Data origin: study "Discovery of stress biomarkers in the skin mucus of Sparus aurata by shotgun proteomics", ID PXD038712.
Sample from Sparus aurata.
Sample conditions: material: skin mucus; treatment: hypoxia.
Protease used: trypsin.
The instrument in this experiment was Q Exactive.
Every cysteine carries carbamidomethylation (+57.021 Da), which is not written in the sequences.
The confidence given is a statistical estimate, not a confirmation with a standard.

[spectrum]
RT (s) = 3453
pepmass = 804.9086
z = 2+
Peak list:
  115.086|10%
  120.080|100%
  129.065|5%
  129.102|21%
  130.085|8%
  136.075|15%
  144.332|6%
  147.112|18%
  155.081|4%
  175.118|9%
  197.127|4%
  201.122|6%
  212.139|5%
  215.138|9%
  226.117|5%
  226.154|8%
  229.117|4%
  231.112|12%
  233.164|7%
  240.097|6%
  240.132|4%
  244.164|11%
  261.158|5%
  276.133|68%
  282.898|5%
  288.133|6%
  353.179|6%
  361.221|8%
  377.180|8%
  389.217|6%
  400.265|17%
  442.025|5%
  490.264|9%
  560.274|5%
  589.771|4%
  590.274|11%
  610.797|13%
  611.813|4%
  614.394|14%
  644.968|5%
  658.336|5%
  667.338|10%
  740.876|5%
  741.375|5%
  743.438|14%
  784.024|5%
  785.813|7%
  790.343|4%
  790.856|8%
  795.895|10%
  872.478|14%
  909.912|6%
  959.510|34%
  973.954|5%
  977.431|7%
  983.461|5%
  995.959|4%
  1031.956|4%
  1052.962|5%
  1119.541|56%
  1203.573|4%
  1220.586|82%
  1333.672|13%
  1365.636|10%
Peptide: GAFLTCSEETIRPK (99%)
Mods: only the fixed ones | Calculated mass: 1607.7977 Da | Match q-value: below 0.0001 | Measured neutral mass: 1607.803 Da | Order taken from the database: G1-A2, T10-I11
Interpreted peaks: imm. F 120.080, b2 129.065, y1-H2O 129.102, y1-NH3 130.085, y1 147.112, int(LT-H2O) 197.127, int(LT) 215.138, y2-H2O 226.154, int(FL-CO) 233.164, y2 244.164, int(FL) 261.158, b3 276.133, a4 361.221, b4 389.217, y3 400.265, b5 490.264, y9^2 560.274, y10^2 610.797, y5 614.394, y11-H2O^2 658.336, y11^2 667.338, y12^2 740.876, y12^2 13C 741.375, y6 743.438, parent-H2O^2 795.895, y7 872.478, y8 959.510, y9 1119.541, y10 1220.586, y11 1333.672, b12 1365.636